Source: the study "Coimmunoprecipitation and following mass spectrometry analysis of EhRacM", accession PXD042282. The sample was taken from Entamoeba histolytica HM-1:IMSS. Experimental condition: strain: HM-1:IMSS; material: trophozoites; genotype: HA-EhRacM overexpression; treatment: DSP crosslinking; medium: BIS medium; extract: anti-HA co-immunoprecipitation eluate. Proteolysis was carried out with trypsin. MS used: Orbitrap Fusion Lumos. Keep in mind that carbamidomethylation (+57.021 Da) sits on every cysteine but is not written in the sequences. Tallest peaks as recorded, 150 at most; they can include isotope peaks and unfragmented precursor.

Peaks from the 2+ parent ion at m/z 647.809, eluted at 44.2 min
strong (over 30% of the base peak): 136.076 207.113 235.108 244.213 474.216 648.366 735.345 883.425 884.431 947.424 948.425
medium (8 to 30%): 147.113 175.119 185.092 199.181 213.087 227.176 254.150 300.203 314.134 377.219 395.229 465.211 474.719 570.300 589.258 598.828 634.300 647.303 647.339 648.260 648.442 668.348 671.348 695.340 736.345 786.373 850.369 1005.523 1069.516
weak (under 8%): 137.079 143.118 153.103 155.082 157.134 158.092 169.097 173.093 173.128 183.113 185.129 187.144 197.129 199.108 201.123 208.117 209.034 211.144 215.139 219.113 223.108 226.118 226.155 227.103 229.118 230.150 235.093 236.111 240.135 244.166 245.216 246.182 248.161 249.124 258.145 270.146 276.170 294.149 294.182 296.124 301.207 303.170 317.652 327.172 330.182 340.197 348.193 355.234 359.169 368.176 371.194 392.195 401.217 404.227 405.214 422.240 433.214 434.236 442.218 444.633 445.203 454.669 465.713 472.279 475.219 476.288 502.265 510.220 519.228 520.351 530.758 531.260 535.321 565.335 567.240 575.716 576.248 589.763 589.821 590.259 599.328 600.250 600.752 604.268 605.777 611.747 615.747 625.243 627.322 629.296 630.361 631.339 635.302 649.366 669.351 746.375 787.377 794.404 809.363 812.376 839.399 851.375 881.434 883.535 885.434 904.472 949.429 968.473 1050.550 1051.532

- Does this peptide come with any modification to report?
  Yes, specifically oxidation on M8.

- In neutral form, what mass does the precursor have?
  Applying (m/z − 1.00728) × 2 yields 1293.603 Da.

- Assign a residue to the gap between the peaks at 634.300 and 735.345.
  The step is 101.045; threonine (T) has residue mass 101.048 and matches it.

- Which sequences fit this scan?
  1. YAIPDTPM[+15.9949]NTR (0.99)

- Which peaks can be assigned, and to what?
  235.108 [b2], 947.424 [y8], 883.425 [y8-CH4SO], 474.216 [y8++], 207.113 [a2], 735.345 [y6], 948.425 [y8 M+1], 884.431 [y8-CH4SO M+1], 136.076 [Imm-Y], 634.300 [y5], 213.087 [internal-PD], 671.348 [y6-CH4SO], 474.719 [y8++ M+1], 465.211 [y8-H2O++], 850.369 [y7], 175.119 [y1], 185.092 [internal-PD-CO], 314.134 [internal-PDT], 570.300 [y5-CH4SO], 736.345 [y6 M+1], 786.373 [y7-CH4SO], 236.111 [b2 M+1], 635.302 [y5 M+1], 442.218 [y8-CH4SO++], 348.193 [b3], 530.758 [y9++], 949.429 [y8 M+2], 368.176 [y6++], 851.375 [y7 M+1], 465.713 [y8-H2O++ M+1], 787.377 [y7-CH4SO M+1], 885.434 [y8-CH4SO M+2], 359.169 [y6-H2O++], 157.134 [internal-AI-CO], 531.260 [y9++ M+1], 330.182 [b3-H2O], 317.652 [y5++], 296.124 [internal-PDT-H2O], 199.108 [internal-TP], 475.219 [y8++ M+2], 137.079 [Imm-Y M+1], 208.117 [a2 M+1], 211.144 [internal-IP], 185.129 [internal-AI], 158.092 [y1-NH3]